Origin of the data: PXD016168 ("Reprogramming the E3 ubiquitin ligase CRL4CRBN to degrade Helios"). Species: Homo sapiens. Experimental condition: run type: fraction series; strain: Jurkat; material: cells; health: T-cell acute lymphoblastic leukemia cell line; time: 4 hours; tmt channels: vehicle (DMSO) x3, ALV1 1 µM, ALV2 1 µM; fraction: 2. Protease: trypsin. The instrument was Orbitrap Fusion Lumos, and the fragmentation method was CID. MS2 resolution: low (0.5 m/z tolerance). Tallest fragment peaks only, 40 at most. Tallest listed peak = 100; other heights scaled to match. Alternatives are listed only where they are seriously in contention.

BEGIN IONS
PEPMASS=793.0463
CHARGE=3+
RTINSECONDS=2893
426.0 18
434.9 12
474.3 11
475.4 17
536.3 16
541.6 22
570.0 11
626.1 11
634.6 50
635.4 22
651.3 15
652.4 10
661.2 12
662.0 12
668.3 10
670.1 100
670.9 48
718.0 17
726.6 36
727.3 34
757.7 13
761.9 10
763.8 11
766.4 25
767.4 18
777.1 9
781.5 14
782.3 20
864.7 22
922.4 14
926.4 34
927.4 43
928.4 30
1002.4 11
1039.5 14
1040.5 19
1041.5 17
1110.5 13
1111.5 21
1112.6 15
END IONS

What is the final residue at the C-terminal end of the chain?
Lysine (K)

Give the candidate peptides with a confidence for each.
[TMT6plex]-EDGHLSVNGEALC[Carbamidomethyl]DDC[Carbamidomethyl]K[TMT6plex] 99%

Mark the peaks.
434.9 is b6++, 474.3 is b2, 536.3 is y2, 541.6 is b8++, 570.0 is b9++, 634.6 is b10++, 651.3 is y3, 668.3 is b4, 670.1 is b11++, 726.6 is b12++, 766.4 is y4, 781.5 is b5, 926.4 is y5, 1039.5 is y6, 1110.5 is y7

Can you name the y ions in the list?
y2, y3, y4, y5, y6 and y7.